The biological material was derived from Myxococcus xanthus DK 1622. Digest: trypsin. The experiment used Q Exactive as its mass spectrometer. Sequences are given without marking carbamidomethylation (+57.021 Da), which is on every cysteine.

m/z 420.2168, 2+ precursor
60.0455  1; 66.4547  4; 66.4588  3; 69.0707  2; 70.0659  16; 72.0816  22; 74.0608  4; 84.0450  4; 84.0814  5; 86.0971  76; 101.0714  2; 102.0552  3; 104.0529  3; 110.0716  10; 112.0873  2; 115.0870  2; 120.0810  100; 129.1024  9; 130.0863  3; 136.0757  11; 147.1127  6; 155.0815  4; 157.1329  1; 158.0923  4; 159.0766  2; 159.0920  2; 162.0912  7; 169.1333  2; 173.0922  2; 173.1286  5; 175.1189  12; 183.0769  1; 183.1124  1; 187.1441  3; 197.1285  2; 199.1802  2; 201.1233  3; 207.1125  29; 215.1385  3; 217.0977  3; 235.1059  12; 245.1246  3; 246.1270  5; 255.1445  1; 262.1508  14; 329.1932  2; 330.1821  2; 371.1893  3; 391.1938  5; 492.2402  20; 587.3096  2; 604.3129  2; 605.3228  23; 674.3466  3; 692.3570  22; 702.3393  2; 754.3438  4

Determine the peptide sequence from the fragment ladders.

The neutral mass of the precursor (m/z 420.2168, 2+) is 838.419 Da.

The y-ion series, read from the C-terminus, with a start of 19.018 (water plus a proton):
y1 175.1189: +156.1011 = R
y2 262.1508: +87.0319 = S
y3 391.1938: +129.0430 = E
y4 492.2402: +101.0464 = T
y5 605.3228: +113.0826 = L/I
y6 692.3570: +87.0342 = S
From the end of the y ladder to the whole peptide (MH+): 147.07 = F

The peptide that matches is FSLTESR, with a calculated mass of 838.418 Da. Telling L from I takes more than these masses.

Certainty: 99%
Peak annotations: 175.1189 y1 +R | 262.1508 y2 +S | 391.1938 y3 +E | 492.2402 y4 +T | 605.3228 y5 +L | 692.3570 y6 +S | 235.1059 b2 +FS | 158.0923 y1-17 | 245.1246 y2-17 | 587.3096 y5-18 | 674.3466 y6-18 | 217.0977 b2-18 | 330.1821 b3-18 | 207.1125 a2 | 173.1286 SL-28 internal | 183.1124 SL-18 internal | 187.1441 LT-28 internal | 197.1285 LT-18 internal | 201.1233 SL internal | 215.1385 LT internal | 60.0455 imm(S) | 74.0608 imm(T) | 84.0450 imm(E-18) | 86.0971 imm(L/I) | 102.0552 imm(E) | 112.0873 imm(R-17) | 120.0810 imm(F)